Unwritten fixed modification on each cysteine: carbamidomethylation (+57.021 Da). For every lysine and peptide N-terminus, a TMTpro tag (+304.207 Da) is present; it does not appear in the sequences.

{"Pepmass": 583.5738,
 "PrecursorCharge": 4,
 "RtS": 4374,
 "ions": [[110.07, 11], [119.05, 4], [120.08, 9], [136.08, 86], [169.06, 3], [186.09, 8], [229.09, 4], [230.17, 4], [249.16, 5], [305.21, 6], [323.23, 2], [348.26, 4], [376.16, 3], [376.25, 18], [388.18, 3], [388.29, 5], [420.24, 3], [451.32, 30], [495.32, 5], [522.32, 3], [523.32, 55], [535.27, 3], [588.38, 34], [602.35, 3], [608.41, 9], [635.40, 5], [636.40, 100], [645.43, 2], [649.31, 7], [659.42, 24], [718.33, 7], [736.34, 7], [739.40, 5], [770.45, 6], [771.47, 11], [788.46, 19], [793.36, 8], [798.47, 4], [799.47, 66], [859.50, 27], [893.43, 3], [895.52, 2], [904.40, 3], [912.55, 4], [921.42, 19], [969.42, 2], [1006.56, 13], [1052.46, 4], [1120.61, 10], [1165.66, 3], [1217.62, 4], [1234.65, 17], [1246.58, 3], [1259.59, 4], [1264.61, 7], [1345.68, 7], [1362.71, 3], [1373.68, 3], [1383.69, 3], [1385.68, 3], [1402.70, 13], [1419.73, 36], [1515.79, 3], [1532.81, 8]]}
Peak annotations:
y1 +K: 451.32
y2 +H: 588.38
y3 +A: 659.42
y4 +E: 788.46
y5 +A: 859.50
y6 +F: 1006.56
y7 +N: 1120.61
y8 +N: 1234.65
y9 +Q: 1362.71
y10 +G: 1419.73
y11 +L: 1532.81
b1 +A: 376.25
b2 +F: 523.32
b3 +L: 636.40
b4 +Y: 799.47
b5 +L: 912.55
y4-H2O: 770.45
y8-NH3: 1217.62
y9-NH3: 1345.68
y10-NH3: 1402.70
y11-NH3: 1515.79
a1: 348.26
a2: 495.32
a3: 608.41
a4: 771.47
internal GQ: 186.09
internal NN: 229.09
internal NNF: 376.16
imm. H: 110.07
imm. F: 120.08
imm. Y: 136.08
tag ion: 305.21
Proposed sequence: AFLYLGQNNFAEAHK
Match confidence: 99%
Explained intensity: 82%; Cleavages seen: 14 of 14; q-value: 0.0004; Source protein: Trafficking protein particle complex subunit 12 (Trappc12, D3ZE49); Residues: 690-704; Protein's organism: Rattus norvegicus; Observed mass: 2330.266 Da; Residues whose order the peaks leave open: none

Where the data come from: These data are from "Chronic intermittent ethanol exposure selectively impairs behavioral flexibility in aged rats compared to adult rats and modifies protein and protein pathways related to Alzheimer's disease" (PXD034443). Taxon: Rattus norvegicus. Recorded for this sample: material: hippocampus; time: young adult (8 weeks old at start); tmt mix: ethanol gavage and water gavage rats; fraction: 18. The digest was prepared with trypsin. The data come from Q Exactive HF.